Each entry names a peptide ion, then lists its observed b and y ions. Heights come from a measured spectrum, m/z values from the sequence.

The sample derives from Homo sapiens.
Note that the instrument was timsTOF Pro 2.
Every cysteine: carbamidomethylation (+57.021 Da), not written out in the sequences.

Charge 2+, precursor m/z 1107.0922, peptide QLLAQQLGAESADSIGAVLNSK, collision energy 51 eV
426.27:100 b4,888.51:65 y9,242.15:63 b2,688.40:51 y7
348.19:49 y3,461.27:45 y4,682.39:38 b6,1003.54:38 y10
852.49:37 b8,1161.61:36 y12,1418.71:35 y15,795.47:32 b7
560.34:31 y5,631.38:26 y6,1074.58:26 y11,554.33:21 b5
355.23:20 b3,1525.79:20 b15

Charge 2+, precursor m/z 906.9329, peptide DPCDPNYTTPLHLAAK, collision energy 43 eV
373.12:100 b3,850.51:88 y8,951.56:88 y9,539.33:74 y5
1524.68:67 b13,488.14:64 b4,1228.67:54 y11,749.47:52 y7
699.24:51 b6,1325.72:49 y12,1114.63:49 y10,1161.45:18 b10
862.30:14 b7

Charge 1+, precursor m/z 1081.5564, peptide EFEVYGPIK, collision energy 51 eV
414.27:100 y4,577.33:95 y5,505.23:85 b4,357.25:80 y3
406.16:70 b3,805.45:70 y7,725.31:55 b6

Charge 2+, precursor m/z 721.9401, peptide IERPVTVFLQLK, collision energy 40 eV
399.24:100 b3,388.26:78 y3,501.34:75 y4,696.40:71 b6
795.47:67 b7,1183.68:64 b10,1044.65:62 y9,942.54:61 b8
595.36:60 b5,648.41:60 y5,260.20:53 y2,747.48:51 y6
1055.62:38 b9,1296.77:28 b11

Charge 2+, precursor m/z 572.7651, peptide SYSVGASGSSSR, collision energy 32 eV
708.33:100 y8,580.27:87 y6,796.35:84 b9,709.32:78 b8
437.20:72 b4,807.40:65 y9,436.22:50 y4,651.31:44 y7
894.43:42 y10,493.24:15 y5,652.29:14 b7

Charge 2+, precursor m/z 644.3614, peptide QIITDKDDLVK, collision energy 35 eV
359.27:100 y3,933.49:95 y8,474.29:94 y4,456.28:93 b4
717.41:90 y6,832.44:84 y7,929.46:71 b8,571.31:70 b5
814.43:47 b7,589.32:45 y5,1046.57:41 y9,1042.54:31 b9

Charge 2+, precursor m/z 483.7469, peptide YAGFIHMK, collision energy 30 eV
732.39:100 y6,415.21:91 y3,675.36:75 y5,528.30:69 y4
689.34:69 b6,803.42:66 y7

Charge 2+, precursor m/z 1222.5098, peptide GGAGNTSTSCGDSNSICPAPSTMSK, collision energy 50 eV
545.23:100 b7,978.44:88 y9,650.32:80 y6,1178.55:80 y11
733.31:69 b9,1065.39:69 b12,818.41:37 y8

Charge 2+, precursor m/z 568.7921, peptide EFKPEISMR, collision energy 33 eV
732.37:100 y6,506.28:23 y4,405.21:18 b3,502.27:17 b4
393.19:11 y3,860.47:9 y7,635.32:2 y5